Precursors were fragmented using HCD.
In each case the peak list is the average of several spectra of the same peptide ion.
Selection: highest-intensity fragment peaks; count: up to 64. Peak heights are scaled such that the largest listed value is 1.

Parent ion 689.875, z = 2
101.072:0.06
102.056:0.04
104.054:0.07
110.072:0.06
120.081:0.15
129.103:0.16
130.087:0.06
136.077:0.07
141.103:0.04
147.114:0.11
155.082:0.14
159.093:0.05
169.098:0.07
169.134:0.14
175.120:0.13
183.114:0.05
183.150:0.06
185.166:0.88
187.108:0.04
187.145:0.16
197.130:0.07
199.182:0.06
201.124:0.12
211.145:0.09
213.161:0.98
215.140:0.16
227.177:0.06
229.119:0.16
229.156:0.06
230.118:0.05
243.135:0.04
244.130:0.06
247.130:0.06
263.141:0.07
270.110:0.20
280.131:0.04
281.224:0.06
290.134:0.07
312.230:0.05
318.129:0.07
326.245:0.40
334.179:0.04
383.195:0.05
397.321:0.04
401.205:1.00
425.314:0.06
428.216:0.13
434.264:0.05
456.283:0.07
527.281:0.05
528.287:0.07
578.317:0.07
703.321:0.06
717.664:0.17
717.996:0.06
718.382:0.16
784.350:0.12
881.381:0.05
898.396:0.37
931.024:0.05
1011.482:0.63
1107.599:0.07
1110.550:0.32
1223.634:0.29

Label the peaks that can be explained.
147.114 [y1+ +K], 434.264 [y4+ +SSL], 578.317 [y6+ +GS], 213.161 [b2+ +LV], 326.245 [b3+ +L], 425.314 [b4+ +V], 129.103 [y1-H2O+], 130.087 [y1-NH3+], 185.166 [a2+], 397.321 [a4+], 312.230 [int. VLV]

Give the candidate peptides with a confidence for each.
LVLVLNC[+45.9877]GSSSLK
Estimated probability: 99%

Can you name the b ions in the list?
b2, b3 and b4.